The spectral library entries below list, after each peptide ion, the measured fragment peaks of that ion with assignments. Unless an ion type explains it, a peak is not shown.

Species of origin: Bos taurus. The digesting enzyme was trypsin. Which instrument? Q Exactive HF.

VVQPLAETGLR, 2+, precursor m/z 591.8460
84.045 ... 18.2 (Imm-E-H2O)
86.097 ... 100.0 (Imm-L/I)
101.071 ... 45.3 (Imm-Q)
102.055 ... 7.0 (Imm-E)
171.149 ... 35.1 (a2)
175.119 ... 16.0 (y1)
199.144 ... 23.5 (b2)
309.193 ... 2.8 (b3-H2O)
327.202 ... 10.4 (b3)
428.745 ... 7.9 (y8 2+)
446.270 ... 10.0 (y4)
483.772 ... 28.2 (y9-H2O 2+)
575.313 ... 9.0 (y5)
646.351 ... 12.7 (y6)
759.428 ... 4.7 (y7)
856.488 ... 62.3 (y8)
967.517 ... 3.7 (y9-NH3)
984.543 ... 10.6 (y9)
Probability: 0.99

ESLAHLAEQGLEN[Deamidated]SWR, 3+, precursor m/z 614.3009
143.118 ... 14.6 (int GL-CO)
159.092 ... 11.9 (Imm-W)
171.112 ... 9.0 (int GL)
173.128 ... 7.4 (int SL-CO)
175.119 ... 31.2 (y1)
201.122 ... 7.2 (int SL)
215.139 ... 8.5 (int LE-CO)
243.136 ... 5.4 (int LE)
352.688 ... 5.7 (b7-H2O 2+)
361.198 ... 8.9 (y2)
448.230 ... 74.7 (y3)
486.731 ... 6.6 (y8-H2O 2+)
509.752 ... 14.6 (b10-H2O 2+)
520.249 ... 16.7 (b5-H2O)
538.262 ... 7.3 (b5)
563.256 ... 74.0 (y4)
633.327 ... 27.2 (b6-H2O)
651.347 ... 6.6 (b6)
674.285 ... 23.9 (y5-H2O)
692.298 ... 100.0 (y5)
704.373 ... 36.6 (b7-H2O)
722.385 ... 11.1 (b7)
805.378 ... 12.6 (y6)
833.413 ... 19.6 (b8-H2O)
851.418 ... 12.9 (b8)
862.401 ... 32.9 (y7)
961.474 ... 7.8 (b9-H2O)
1018.487 ... 18.7 (b10-H2O)
1036.506 ... 23.1 (b10)
Probability: 0.99

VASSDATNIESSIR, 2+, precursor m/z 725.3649
143.118 ... 61.7 (a2)
171.113 ... 80.5 (b2)
175.119 ... 41.7 (y1)
258.145 ... 36.9 (b3)
462.265 ... 58.5 (y4)
591.307 ... 93.3 (y5)
704.393 ... 44.0 (y6)
716.854 ... 35.9 (parent-NH3 2+)
818.425 ... 47.7 (y7)
919.481 ... 100.0 (y8)
990.515 ... 62.7 (y9)
Probability: 0.99